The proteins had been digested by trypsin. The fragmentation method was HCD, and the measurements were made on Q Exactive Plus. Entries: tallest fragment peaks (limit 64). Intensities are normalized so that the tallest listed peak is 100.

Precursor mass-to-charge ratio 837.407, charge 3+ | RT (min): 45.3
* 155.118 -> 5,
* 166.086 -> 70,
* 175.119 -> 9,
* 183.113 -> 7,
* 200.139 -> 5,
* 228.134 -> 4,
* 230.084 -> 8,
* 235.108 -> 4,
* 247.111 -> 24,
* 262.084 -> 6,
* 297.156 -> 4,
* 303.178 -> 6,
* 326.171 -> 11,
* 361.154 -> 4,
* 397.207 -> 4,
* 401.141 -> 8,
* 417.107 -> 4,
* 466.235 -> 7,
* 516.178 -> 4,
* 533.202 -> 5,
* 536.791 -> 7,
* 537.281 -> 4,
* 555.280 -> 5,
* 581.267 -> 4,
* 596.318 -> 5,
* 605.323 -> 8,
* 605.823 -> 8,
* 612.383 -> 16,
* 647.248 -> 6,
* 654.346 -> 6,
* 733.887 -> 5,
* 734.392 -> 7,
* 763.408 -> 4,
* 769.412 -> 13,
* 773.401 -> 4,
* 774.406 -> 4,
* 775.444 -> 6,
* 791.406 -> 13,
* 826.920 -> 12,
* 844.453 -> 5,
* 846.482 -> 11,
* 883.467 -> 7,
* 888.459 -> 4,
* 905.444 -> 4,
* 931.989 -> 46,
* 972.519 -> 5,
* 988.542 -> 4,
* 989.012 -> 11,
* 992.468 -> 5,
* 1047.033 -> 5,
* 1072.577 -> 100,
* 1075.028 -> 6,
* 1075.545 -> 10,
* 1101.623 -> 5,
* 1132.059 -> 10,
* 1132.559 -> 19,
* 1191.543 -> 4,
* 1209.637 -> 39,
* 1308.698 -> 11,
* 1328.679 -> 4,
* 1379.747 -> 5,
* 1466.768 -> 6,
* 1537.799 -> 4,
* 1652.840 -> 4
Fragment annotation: 175.119 -> y1 +R, 303.178 -> y2 +Q, 612.383 -> y5 +PLV, 775.444 -> y6 +Y, 846.482 -> y7 +A, 1072.577 -> y9 +PE, 536.791 -> y9^2+, 1209.637 -> y10 +H, 605.323 -> y10^2+, 1308.698 -> y11 +V, 1379.747 -> y12 +A, 1466.768 -> y13 +S, 733.887 -> y13^2+, 1537.799 -> y14 +A, 769.412 -> y14^2+, 1652.840 -> y15 +D, 826.920 -> y15^2+, 883.467 -> y16^2+ +L, 931.989 -> y17^2+ +P, 989.012 -> y18^2+ +N, 1075.028 -> y20^2+ +GD, 1132.059 -> y21^2+ +N, 247.111 -> b2 +VM[Oxidation], 361.154 -> b3 +N, 533.202 -> b5 +GD, 647.248 -> b6 +N, 596.318 -> y10-18^2+, 183.113 -> b2-64, 297.156 -> b3-64, 516.178 -> b5-17, 200.139 -> int VQ-28, 228.134 -> int VQ, 235.108 -> int AY, 262.084 -> int M[Oxidation]N, 326.171 -> int PLD, 397.207 -> int PLDA, 401.141 -> int NGDN, 555.280 -> int PLDASA, 605.823 -> y10^2+ isotope, 734.392 -> y13^2+ isotope, 1132.559 -> y21^2+ isotope
Proposed peptide: VM[Oxidation]NGDNPLDASAVHPEAYPLVQR isolated at M+1 - 90%
PTMs: oxidation on M2
Chemical formula: C108H169N31O36S
Monoisotopic mass: 2508.2067 Da
Backbone bonds with an ion: 17 of 22
Order taken from the database: V1-M2, G4-D5, P15-E16, P19-V21